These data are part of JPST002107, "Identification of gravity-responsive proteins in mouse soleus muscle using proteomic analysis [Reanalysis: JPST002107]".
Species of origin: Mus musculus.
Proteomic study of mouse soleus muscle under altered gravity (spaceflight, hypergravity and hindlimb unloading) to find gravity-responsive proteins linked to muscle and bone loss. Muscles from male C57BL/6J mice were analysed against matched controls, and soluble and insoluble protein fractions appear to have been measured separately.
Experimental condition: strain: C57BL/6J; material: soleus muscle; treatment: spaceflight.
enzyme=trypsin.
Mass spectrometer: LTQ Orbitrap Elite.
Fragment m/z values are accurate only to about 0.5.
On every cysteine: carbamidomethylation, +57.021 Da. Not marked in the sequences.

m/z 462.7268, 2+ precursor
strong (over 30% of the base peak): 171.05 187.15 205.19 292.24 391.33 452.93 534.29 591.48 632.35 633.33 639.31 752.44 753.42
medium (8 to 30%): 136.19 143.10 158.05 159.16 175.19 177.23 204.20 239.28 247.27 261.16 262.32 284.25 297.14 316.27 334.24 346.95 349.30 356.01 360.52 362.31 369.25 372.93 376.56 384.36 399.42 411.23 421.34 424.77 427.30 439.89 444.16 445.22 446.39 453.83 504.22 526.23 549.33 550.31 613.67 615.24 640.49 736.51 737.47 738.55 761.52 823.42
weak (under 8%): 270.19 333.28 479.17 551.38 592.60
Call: YKELGFQ(-17.03)G [likely, 75%]
Measured neutral mass: 923.439 Da
Fragment matches: y2 at 187.15, b2 at 292.24, y3-18 at 316.27, y3 at 334.24, y4 at 391.33, b3 at 421.34, y5 at 504.22, b4 at 534.29, b5 at 591.48, b5 iso1 at 592.60, y6 at 633.33, b6 at 738.55, y7 at 761.52